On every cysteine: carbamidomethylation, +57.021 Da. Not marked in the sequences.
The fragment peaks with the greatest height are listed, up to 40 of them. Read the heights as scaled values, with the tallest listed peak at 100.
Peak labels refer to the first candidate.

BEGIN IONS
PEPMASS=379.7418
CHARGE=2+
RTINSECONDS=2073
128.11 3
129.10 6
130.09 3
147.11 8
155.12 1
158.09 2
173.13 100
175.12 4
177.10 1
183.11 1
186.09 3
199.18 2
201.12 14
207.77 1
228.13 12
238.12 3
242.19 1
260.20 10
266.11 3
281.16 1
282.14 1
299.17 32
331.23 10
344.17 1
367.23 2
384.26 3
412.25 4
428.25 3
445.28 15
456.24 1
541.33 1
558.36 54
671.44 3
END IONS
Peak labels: 147.11 (y1 +K); 260.20 (y2 +L); 331.23 (y3 +A); 445.28 (y4 +N); 558.36 (y5 +L); 671.44 (y6 +L); 201.12 (b2 +SL); 428.25 (b4 +LN); 129.10 (y1-H2O); 130.09 (y1-NH3); 242.19 (y2-H2O); 541.33 (y5-NH3); 183.11 (b2-H2O); 173.13 (a2); 158.09 (int(NA-CO)); 186.09 (int(NA)); 228.13 (int(LN)); 299.17 (int(LNA)); 412.25 (int(LLNA))
Peptide call: SLLNALK [confident]
PTMs: none
Matched intensity: 91%
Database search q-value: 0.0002

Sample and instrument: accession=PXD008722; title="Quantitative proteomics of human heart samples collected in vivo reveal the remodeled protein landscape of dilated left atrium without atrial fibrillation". Source species: Homo sapiens. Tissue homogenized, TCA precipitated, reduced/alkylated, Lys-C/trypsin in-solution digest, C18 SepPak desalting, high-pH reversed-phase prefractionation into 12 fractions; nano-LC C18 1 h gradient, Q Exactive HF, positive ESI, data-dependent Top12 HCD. The sample: material: right atrium biopsy; clinical group: mitral valve regurgitation; fraction: 3. Peptides were generated by digestion with trypsin. Fragmented by HCD.